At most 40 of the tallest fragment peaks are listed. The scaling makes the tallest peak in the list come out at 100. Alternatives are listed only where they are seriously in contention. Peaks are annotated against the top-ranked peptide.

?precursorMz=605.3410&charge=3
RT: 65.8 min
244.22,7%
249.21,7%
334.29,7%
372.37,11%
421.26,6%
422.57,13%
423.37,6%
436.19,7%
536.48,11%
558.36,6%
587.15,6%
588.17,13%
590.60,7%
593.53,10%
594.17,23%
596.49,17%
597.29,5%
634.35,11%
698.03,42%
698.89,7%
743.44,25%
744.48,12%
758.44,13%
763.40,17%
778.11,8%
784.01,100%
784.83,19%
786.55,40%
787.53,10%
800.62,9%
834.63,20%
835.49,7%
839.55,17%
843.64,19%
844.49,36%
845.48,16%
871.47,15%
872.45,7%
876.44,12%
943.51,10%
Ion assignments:
y13 2+ 786.55
y7 844.49
y6 743.44
b14 2+ or y14-H2O 2+ 834.63
y14 2+ 843.64
y7 isotope 845.48
b7 871.47
y7 2+ 422.57
b6 758.44
y6 isotope 744.48
b9 2+ 536.48
y6 2+ 372.37
y8 943.51
y13-H2O 2+ 778.11
b7 isotope 872.45
b7 2+ 436.19
Putative IDs: {"KILEC[Carbamidomethyl]NLVTPEELKK": "very high"}
Modifications: carbamidomethylation on C5 | Elemental formula: C80H140N20O25S | Monoisotopic mass: 1813.0019 Da | Intensity explained: 42% | Backbone bonds with an ion: 6 of 14

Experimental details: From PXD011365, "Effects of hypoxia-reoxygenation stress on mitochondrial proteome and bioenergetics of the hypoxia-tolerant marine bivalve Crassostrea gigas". Source organism: Magallana gigas. The enzyme used for digestion was trypsin. Fragmentation was done with CID. MS2 resolution: low (0.5 m/z tolerance).